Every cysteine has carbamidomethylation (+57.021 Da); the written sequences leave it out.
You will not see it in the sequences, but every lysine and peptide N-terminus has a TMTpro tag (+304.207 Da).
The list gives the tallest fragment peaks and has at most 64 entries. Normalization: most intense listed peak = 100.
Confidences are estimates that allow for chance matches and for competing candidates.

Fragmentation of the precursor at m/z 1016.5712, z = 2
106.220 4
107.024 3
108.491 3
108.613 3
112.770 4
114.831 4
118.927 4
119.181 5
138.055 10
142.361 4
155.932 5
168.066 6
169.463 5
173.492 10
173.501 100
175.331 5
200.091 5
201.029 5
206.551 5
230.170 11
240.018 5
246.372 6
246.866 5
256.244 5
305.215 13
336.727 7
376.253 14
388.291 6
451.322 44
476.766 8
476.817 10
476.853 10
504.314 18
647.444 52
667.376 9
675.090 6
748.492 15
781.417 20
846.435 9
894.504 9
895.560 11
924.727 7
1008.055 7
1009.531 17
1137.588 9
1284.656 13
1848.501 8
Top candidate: AQYNLDQFTPVK
How sure: 0.99
Runners-up: none
Modifications: only the fixed ones; Formula: C81[13C]14H148N18[15N]4O26; Error: -0.4 ppm; Backbone bonds with an ion: 10 of 11; Neutral mass: 2031.128 Da; Cleavage: one end was not made by the enzyme
Annotation:
y(3)	647.44
y(1)	451.32
b(4)	781.42
b(2)	504.31
b(6)	1009.53
y(4)	748.49
b(1)	376.25
b(8)	1284.66
whole tag	305.22
y(5)	895.56
b(5)	894.50
b(7)	1137.59
b(3)	667.38
precursor-NH3 2+	1008.06

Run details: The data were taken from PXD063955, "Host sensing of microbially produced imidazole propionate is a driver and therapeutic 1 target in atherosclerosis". The specimen is from Mus musculus. Digestion of the proteins employed trypsin. Data were collected with HCD fragmentation on Orbitrap Fusion.